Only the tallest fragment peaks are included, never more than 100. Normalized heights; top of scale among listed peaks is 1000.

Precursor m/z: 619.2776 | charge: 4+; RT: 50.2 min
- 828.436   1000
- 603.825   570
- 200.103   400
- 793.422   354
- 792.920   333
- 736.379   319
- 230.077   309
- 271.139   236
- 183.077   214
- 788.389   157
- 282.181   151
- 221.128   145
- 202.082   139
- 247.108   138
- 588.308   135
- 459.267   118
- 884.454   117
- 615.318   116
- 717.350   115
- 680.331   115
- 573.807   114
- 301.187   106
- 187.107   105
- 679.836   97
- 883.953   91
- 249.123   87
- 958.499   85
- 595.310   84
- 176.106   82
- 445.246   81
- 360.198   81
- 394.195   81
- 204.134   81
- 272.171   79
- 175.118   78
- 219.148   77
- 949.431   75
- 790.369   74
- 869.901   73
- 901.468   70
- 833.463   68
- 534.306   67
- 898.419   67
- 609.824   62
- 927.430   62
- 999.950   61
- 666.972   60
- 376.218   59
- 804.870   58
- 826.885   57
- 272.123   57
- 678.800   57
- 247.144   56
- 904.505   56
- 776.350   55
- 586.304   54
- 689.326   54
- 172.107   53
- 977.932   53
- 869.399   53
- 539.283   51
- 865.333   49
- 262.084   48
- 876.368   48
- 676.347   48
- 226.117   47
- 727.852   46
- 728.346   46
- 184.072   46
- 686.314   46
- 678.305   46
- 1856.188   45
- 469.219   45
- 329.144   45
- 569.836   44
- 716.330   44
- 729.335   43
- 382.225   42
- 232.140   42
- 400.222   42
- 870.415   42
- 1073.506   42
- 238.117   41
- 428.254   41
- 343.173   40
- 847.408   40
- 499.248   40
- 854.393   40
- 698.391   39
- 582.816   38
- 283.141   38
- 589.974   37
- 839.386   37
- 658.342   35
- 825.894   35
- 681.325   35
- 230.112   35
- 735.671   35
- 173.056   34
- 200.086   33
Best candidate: (cam)-DVGFSEEEFQKQEGMSERER (very low)
Neutral mass: 2473.081 Da
Peak annotations: y11-H2O²⁺ (680.331) | y1 (175.118) | y16²⁺ (999.950) | y16³⁺ (666.972) | b2 (272.123) | y11²⁺ (689.326) | y5 (676.347) | y5³⁺ (226.117) | b3 (329.144) | b1 (173.056)

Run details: The sample was prepared from Mus musculus. Sample conditions: strain: C57BL/6; material: forebrain; time: postnatal day 0; genotype: wild type; treatment: Ythdf2 antibody pull-down; extract: co-immunoprecipitation, in-gel digest. Enzymatic digestion was performed using trypsin. Instrument used: Q Exactive Plus. Fragmentation used: HCD.